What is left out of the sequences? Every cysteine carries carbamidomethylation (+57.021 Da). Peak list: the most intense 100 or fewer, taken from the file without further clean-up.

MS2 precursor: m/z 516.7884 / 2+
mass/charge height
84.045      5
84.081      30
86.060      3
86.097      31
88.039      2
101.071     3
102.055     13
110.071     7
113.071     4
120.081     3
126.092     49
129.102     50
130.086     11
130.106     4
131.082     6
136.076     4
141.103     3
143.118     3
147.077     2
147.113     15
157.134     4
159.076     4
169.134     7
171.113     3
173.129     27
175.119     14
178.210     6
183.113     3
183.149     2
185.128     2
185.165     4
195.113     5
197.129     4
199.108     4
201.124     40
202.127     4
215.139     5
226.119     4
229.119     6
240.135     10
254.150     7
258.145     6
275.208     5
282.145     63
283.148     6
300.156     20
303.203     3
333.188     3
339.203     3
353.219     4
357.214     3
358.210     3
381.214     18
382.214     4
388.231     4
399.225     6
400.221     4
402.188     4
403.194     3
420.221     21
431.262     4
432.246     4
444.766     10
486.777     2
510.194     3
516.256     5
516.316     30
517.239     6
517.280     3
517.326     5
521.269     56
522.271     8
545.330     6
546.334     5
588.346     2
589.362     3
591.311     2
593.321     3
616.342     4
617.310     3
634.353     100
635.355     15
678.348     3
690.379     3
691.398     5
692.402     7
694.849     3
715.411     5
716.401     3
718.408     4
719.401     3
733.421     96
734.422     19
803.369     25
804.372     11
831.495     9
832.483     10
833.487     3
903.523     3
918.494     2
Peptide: [+42.0106]-KN[+0.9840]LILNM[+15.9949]K
Probability: 0.90
Close rivals: none in contention
PTMs: acetylation on the N-terminus, deamidation on N2 and oxidation on M7
Error: -6.1 ppm
Order not fixed by the main ion series: N2-L3, I4-M7
Ion assignments:
- imm K-NH3, 84.08
- imm L/I, 86.10
- y1-H2O, 129.10
- y1-NH3, 130.09
- y1-H2O 13C, 130.11
- a1, 143.12
- y1, 147.11
- b1, 171.11
- a2, 258.15
- b3-H2O, 381.21
- b3-H2O 13C, 382.21
- b3, 399.23
- y5, 634.35
- y5 13C, 635.36

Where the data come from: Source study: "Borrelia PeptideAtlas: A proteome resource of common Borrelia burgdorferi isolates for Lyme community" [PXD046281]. Taxon: Borreliella burgdorferi. Sample details: run type: fraction series; strain: B31-5A4; extract: total proteome, high pH reversed-phase fractionation; fraction: fraction 10.